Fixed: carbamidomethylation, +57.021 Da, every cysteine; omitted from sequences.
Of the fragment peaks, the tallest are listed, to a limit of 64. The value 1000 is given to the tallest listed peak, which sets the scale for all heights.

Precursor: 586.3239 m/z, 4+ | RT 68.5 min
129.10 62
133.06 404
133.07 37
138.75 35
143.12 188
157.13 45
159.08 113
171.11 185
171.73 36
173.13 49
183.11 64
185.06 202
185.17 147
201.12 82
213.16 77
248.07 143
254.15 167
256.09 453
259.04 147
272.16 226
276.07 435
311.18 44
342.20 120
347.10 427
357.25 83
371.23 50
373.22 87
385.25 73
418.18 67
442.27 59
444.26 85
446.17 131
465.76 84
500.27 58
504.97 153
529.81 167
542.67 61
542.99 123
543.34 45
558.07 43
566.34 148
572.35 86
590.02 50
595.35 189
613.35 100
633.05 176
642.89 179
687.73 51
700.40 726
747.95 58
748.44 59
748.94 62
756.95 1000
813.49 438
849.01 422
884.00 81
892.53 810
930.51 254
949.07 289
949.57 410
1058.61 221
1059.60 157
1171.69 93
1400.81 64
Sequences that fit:
- DCAVLSAIIDLIKTQEKATPR (99%)
Modified residues: only the fixed ones
Formula: C101H176N28O33S
Calculated mass: 2341.2675 Da
Intensity explained: 80%
Bond coverage: 15 of 20
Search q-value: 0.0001
Observed mass: 2341.266 Da
Order not fixed by the main ion series: D1-C2, T14-E16, T19-R21
Peak annotations: 756.95 (y13++), 892.53 (y16++), 700.40 (y12++), 813.49 (y14++), 276.07 (b2), 347.10 (b3), 849.01 (y15++), 949.57 (y17++ isotope), 949.07 (y17++), 930.51 (y8), 272.16 (int(LSA)), 1058.61 (y9), 595.35 (y16+++), 143.12 (int(AV-CO)), 171.11 (int(AV)), 642.89 (y11++), 633.05 (y17+++), 529.81 (y9++), 254.15 (int(LSA-H2O)), 504.97 (y13+++), 566.34 (y15+++), 185.17 (int(VL-CO)), 248.07 (a2), 446.17 (b4), 342.20 (y6-H2O++), 159.08 (int(SA)), 1171.69 (y10), 373.22 (y3), 572.35 (y5), 444.26 (y4), 465.76 (y8++), 201.12 (int(LS)), 884.00 (y16-NH3++), 213.16 (int(VL)), 385.25 (int(LSAI)), 418.18 (a4), 183.11 (int(LS-H2O)), 748.94 (y13-NH3++ isotope), 542.67 (y14+++), 748.44 (y13-NH3++), 747.95 (y13-H2O++), 371.23 (int(AVLS)), 173.13 (int(LS-CO))

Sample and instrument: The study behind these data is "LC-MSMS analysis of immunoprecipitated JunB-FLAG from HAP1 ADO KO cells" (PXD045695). The sample was prepared from Homo sapiens. Conditions of this sample: strain: HAP1; material: cells; genotype: ADO knockout, transfected with JUNB-FLAG plasmid; health: chronic myelogenous leukemia derived cell line; treatment: non-targeting control siRNA; dose: 25 nM siRNA; medium: IMDM; extract: JUNB-FLAG immunoprecipitation (Flag-Trap), Arg-C digest. The mass spectrometer used was Orbitrap Eclipse, with HCD as the fragmentation method.